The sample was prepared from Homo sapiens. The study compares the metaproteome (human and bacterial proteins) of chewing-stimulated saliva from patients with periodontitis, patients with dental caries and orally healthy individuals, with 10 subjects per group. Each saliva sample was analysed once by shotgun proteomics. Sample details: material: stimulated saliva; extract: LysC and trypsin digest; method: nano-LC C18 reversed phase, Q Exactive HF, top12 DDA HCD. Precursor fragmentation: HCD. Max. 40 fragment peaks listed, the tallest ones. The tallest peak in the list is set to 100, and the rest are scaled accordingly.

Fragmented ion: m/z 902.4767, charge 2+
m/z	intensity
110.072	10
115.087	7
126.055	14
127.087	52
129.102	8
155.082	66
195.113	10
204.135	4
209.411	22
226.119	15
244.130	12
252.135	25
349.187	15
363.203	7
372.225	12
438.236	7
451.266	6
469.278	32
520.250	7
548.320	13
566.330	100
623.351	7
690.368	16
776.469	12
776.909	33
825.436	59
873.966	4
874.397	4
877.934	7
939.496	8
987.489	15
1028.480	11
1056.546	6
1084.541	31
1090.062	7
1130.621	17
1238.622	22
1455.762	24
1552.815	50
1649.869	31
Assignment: GPPPPGGNPQ[Deamidated]QPLPPPAGK (prob. 0.50); GPPPPGGNPQQ[Deamidated]PLPPPAGK (prob. 0.45)
Source protein: Basic salivary proline-rich protein 3 (PRB3, Q04118) | Protein positions: 310-328 | Species: Homo sapiens
Fragment matches (best match): 566.330 -> y6; 155.082 -> b2; 825.436 -> y17 2+; 127.087 -> a2; 1552.815 -> y16; 776.909 -> y16 2+; 469.278 -> y5; 1649.869 -> y17; 252.135 -> b3; 1455.762 -> y15; 1238.622 -> b13; 1130.621 -> y11; 349.187 -> b4; 226.119 -> internal QP; 776.469 -> y8; 372.225 -> y4; 1028.480 -> b11; 195.113 -> internal PP; 129.102 -> y1-H2O; 363.203 -> internal PPPA; 520.250 -> internal PPPGGN; 873.966 -> y18 2+; 204.135 -> y2